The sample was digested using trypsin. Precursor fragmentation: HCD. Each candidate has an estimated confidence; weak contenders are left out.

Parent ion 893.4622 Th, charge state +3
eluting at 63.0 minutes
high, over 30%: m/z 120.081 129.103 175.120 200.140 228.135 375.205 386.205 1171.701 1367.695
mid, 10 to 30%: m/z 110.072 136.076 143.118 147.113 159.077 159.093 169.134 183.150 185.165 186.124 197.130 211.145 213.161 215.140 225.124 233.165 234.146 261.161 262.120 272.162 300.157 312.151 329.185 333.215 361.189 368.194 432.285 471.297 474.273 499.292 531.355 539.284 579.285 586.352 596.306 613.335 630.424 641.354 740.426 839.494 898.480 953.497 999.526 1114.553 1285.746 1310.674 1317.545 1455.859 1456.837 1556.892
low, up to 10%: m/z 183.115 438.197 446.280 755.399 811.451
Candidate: IFNVLGEPVDNLGPVDTSTTSPIHR, probability 0.90
Modified residues: none | Molecular formula: C118H188N32O39 | Matched intensity: 29% | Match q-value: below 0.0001 | Neutral mass: 2677.365 Da
Identified fragments: 175.120 y1+, 811.451 y7+, 898.480 y8+, 999.526 y9+, 1114.553 y10+, 1310.674 y12+, 1367.695 y13+, 953.497 y18++, 261.161 b2+, 375.205 b3+, 474.273 b4+, 233.165 a2+, 446.280 a4+, 300.157 LGE internal, 361.189 FNV internal, 539.284 PVDNL internal, 596.306 PVDNLG internal, 110.072 Imm-H, 120.081 Imm-F
Likely also present: NITGLNPETTLVVVVSK/2 at m/z 892.51, with 147.113 y1+, 228.135 b2+, 234.146 y2+, 329.185 b3+, 333.215 y3+, 386.205 b4+, 432.285 y4+, 499.292 b5+, 531.355 y5+, 613.335 b6+, 630.424 y6+, 1171.701 y11+, 1285.746 y12+, 1556.892 y15+